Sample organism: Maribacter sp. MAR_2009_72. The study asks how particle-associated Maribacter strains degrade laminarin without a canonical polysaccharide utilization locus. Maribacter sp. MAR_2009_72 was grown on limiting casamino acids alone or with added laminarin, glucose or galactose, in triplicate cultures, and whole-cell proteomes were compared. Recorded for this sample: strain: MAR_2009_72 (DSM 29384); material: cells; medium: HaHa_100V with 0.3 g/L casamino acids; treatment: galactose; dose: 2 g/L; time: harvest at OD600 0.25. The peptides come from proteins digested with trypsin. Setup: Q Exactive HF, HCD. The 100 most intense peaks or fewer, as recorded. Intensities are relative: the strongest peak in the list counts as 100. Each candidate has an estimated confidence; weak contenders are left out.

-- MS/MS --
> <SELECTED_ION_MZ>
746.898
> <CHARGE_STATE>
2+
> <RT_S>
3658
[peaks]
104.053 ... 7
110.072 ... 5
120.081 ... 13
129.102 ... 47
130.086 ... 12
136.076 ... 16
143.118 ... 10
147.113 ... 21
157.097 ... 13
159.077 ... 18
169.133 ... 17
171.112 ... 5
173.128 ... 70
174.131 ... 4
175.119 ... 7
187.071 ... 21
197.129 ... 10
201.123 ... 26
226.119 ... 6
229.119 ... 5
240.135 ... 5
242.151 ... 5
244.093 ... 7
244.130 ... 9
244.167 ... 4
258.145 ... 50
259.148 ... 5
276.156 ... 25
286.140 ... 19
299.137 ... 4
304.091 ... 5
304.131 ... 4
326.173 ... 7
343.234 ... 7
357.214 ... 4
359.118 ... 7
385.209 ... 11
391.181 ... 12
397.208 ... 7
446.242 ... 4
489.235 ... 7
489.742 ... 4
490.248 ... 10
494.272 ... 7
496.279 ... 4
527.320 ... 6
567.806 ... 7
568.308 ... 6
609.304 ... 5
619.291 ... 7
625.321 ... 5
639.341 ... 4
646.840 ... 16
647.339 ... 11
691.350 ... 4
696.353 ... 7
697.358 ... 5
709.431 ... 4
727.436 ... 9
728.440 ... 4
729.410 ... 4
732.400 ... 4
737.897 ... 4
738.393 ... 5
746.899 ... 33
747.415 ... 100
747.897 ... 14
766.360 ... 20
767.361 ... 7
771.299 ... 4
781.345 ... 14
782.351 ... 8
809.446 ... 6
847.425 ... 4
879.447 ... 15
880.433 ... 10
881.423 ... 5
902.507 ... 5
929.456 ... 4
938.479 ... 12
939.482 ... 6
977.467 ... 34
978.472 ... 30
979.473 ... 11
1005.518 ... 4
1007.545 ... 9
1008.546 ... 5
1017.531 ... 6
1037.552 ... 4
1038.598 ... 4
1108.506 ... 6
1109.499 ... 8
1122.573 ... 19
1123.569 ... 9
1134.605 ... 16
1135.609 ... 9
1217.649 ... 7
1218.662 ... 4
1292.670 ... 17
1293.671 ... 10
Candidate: SIGIDKIFEVDEK
Confidence: 99%
Modified residues: none
Bond coverage: 11 of 12
Observed mass: 1491.781 Da
Residues the ladder does not order: S1-I2
Ion assignments: 120.08 is immonium F, 129.10 is y1-H2O, 130.09 is y1-NH3, 143.12 is int IG-CO, 147.11 is y1, 171.11 is int IG, 173.13 is a2, 174.13 is a2 iso1, 201.12 is b2, 229.12 is int ID, 240.14 is b3-H2O, 244.13 is int DK, 258.15 is b3, 259.15 is b3 iso1, 276.16 is y2, 286.14 is int GID, 357.21 is int IDK, 391.18 is y3, 490.25 is y4, 619.29 is y5, 646.84 is y11²⁺, 647.34 is y11²⁺ iso1, 709.43 is b7-H2O, 727.44 is b7, 728.44 is b7 iso1, 737.90 is parent-H2O²⁺, 738.39 is parent-NH3²⁺, 746.90 is parent²⁺, 766.36 is y6, 767.36 is y6 iso1, 879.45 is y7, 1007.55 is y8, 1008.55 is y8 iso1, 1122.57 is y9, 1123.57 is y9 iso1, 1217.65 is b11, 1218.66 is b11 iso1, 1292.67 is y11, 1293.67 is y11 iso1